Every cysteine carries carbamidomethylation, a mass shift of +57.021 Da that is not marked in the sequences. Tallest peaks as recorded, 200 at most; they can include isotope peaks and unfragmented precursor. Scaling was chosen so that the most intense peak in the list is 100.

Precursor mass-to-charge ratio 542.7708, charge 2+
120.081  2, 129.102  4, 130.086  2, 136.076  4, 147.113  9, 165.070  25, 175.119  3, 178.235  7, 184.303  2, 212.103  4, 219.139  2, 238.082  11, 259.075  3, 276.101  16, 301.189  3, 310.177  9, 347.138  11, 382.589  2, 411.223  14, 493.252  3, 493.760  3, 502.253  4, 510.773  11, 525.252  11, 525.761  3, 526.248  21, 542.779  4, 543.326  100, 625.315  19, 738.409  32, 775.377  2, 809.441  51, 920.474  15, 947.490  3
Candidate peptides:
1) M(ox)QALVDTYK - 0.99
Mods: oxidation on M1 | Chemical formula: C47H77N11O16S | Theoretical neutral mass: 1083.5270 Da | Mass error: +0.0 ppm | Matched intensity: 55% | Backbone bonds with an ion: 7 of 8 | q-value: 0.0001 | Measured neutral mass: 1083.527 Da
Peak annotations:
y7: 809.441
y6: 738.409
y4: 526.248
y5: 625.315
b2: 276.101
y8-NH3: 920.474
y3: 411.223
b3: 347.138
precursor-CH4SO++: 510.773
y1: 147.113
y2: 310.177
y1-H2O: 129.102
b2-CH4SO: 212.103
imm Y: 136.076
b2-NH3: 259.075
b7: 775.377
y1-NH3: 130.086

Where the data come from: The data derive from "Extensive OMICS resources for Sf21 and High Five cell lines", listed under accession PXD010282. Species in the dataset: Spodoptera frugiperda and Trichoplusia ni. Recorded for this sample: strain: High Five; material: cells; extract: tryptic peptides, high pH reversed-phase prefractionated; method: MaxQuant Andromeda peak list, HCD FTMS. Proteins were subjected to digestion with trypsin. Multiply charged fragments may be listed at their singly charged m/z, since the data were charge-deconvoluted.